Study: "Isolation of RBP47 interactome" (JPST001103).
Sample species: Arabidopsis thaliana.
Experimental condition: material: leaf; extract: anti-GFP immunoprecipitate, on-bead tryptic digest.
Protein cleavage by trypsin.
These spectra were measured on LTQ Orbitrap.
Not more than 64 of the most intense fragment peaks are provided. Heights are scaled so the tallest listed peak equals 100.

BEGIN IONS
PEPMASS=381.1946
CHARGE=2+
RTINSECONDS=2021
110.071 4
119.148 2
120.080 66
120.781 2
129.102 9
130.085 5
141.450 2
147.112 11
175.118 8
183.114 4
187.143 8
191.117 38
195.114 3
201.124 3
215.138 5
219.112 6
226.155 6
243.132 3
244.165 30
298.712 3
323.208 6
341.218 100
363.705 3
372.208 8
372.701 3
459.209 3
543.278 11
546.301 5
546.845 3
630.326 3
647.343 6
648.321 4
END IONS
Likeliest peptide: AFSDPPK (confidence 90%)
Theoretical neutral mass: 760.3756 Da
Precursor error: -1.2 ppm
Intensity explained: 78%
Bonds covered: 4 of 6
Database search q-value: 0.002
Matched peaks: 147.11 [y1]; 244.17 [y2]; 341.22 [y3]; 543.28 [y5]; 219.11 [b2]; 129.10 [y1-H2O]; 130.09 [y1-NH3]; 226.16 [y2-H2O]; 323.21 [y3-H2O]; 191.12 [a2]; 195.11 [int. PP]; 120.08 [imm F]